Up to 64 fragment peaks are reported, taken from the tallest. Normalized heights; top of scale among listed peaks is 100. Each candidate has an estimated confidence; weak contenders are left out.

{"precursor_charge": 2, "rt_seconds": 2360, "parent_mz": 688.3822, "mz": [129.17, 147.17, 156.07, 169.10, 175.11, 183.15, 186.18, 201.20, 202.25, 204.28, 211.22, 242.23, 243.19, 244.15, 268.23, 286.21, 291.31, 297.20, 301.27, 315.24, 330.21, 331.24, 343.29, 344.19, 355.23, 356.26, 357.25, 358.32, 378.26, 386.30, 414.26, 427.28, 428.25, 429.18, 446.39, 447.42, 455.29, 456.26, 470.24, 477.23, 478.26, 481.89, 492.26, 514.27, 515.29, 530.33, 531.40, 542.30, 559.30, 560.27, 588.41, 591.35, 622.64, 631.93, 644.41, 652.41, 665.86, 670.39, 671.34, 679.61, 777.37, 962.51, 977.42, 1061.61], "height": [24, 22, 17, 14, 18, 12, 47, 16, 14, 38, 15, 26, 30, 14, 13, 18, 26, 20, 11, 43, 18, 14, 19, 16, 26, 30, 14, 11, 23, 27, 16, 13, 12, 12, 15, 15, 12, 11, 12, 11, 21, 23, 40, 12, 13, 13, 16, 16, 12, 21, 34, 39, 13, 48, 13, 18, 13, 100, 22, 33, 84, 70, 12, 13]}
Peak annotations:
147.17	y1+
204.28	y2+
291.31	y3+
378.26	y4+
492.26	y5+
591.35	y6+
777.37	y8+
962.51	y9+
481.89	y9++
1061.61	y10+
531.40	y10++
588.41	y11++
631.93	y12++
201.20	b2+
315.24	b3+
414.26	b4+
129.17	y1-H2O+
186.18	y2-H2O+
183.15	b2-H2O+
297.20	b3-H2O+
386.30	a4+
679.61	p-H2O++
Peptide candidates:
  LSNVK[Carbamidomethyl]SVVNSSGK [75%]
Observed mass: 1374.750 Da

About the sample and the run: Source species: Salmonella phage SPN3US. Sample conditions: material: cells; medium: M9CA medium with glucose. Proteins were cut into peptides with trypsin. Data acquired on Orbitrap Fusion Lumos. MS2 resolution: low (0.5 m/z tolerance).